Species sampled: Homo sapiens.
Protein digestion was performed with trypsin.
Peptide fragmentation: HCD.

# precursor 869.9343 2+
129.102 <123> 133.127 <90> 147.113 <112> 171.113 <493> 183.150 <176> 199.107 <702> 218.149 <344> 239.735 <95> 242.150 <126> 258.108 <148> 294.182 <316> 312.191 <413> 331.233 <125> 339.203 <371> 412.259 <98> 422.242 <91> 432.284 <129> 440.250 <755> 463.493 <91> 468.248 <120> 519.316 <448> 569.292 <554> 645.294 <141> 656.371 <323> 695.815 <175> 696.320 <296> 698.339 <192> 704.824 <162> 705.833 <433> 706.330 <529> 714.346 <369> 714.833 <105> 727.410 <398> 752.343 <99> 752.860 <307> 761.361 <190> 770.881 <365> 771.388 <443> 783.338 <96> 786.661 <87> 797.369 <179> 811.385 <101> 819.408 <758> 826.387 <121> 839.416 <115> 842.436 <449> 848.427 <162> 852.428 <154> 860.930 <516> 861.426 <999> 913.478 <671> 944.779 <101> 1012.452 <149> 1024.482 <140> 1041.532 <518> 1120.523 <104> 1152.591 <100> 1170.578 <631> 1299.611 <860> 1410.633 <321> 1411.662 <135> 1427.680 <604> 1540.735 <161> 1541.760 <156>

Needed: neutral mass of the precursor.
Subtract 1.00728 from the m/z and multiply the result by 2: 1737.854 Da.

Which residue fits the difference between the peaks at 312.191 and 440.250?
The spacing comes out at 128.059. That corresponds to glutamine (Q), residue mass 128.059.

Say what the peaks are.
147.11 [y(1)] | 218.15 [y(2)] | 331.23 [y(3)] | 432.28 [y(4)] | 519.32 [y(5)] | 656.37 [y(6)] | 727.41 [y(7)] | 842.44 [y(8)] | 913.48 [y(9)] | 1041.53 [y(10)] | 1170.58 [y(11)] | 1299.61 [y(12)] | 1427.68 [y(13)] | 714.35 [y(13)^2+] | 770.88 [y(14)^2+] | 819.41 [y(15)^2+] | 199.11 [b(2)] | 312.19 [b(3)] | 440.25 [b(4)] | 569.29 [b(5)] | 698.34 [b(6)] | 826.39 [b(7)] | 1012.45 [b(9)] | 704.82 [b(13)^2+] | 761.36 [b(14)^2+] | 129.10 [y(1)-H2O] | 1410.63 [y(13)-NH3] | 705.83 [y(13)-NH3^2+] | 294.18 [b(3)-H2O] | 422.24 [b(4)-H2O] | 645.29 [b(12)-H2O^2+] | 695.82 [b(13)-H2O^2+] | 171.11 [a(2)] | 860.93 [precursor-H2O^2+] | 861.43 [precursor-NH3^2+] | 242.15 [internal IQ] | 258.11 [internal QE] | 339.20 [internal PIQ] | 468.25 [internal PIQE] | 696.32 [b(13)-H2O^2+ 13C] | 706.33 [y(13)-NH3^2+ 13C] | 771.39 [y(14)^2+ 13C]

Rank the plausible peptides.
TPIQEEQADAHSTLAK (confidence 0.99)

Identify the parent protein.
Tumor necrosis factor receptor superfamily member 4 (TNFRSF4, P43489), residues 261 to 276.

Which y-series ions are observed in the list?
y1, y2, y3, y4, y5, y6, y7, y8, y9, y10, y11, y12, y13, y14 and y15.

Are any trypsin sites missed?
Missed sites: 0.

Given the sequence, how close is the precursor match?
The theoretical m/z is 869.9339, which gives an error of +0.4 ppm.